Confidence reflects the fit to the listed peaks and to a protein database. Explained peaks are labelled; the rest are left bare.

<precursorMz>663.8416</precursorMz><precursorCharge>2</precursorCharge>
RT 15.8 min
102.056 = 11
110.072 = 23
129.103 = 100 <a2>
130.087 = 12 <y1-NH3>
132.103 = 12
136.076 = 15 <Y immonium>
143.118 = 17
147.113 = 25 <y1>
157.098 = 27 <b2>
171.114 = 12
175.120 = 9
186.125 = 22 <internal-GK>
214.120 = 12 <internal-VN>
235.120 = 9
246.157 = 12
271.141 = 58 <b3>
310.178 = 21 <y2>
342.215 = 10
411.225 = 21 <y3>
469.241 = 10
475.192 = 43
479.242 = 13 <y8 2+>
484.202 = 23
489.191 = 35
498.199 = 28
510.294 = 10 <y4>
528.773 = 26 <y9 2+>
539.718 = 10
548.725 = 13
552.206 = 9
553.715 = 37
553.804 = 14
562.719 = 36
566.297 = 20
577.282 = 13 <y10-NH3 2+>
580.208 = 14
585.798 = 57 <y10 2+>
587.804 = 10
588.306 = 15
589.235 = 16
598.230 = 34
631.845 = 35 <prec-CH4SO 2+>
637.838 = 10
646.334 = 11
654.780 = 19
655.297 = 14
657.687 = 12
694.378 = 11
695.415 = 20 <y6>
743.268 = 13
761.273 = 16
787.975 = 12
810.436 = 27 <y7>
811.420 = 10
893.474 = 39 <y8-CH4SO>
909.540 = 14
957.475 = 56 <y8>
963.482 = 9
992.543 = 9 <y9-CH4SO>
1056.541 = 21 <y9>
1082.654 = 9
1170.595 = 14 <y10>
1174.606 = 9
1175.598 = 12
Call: GVNVM[Oxidation]DGKVTYK (near certain)
Chemical formula: C57H95N15O19S
Error: +2.8 ppm
Explained intensity: 50%
Source protein: Alanine dehydrogenase (SAMN02745219_00489, A0A1M6BS08)
Protein positions: 343-354
Neutral mass: 1325.669 Da

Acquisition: The sample was taken from Desulfofundulus sp. TPOSR. Experimental condition: strain: TPOSR (DSM 110707); genome: GCF_011393055.1; material: cells; treatment: lactate (20 mM) as electron donor; time: mid-exponential phase. The protease here was trypsin. Instrument: Orbitrap Exploris 480; fragmentation: HCD.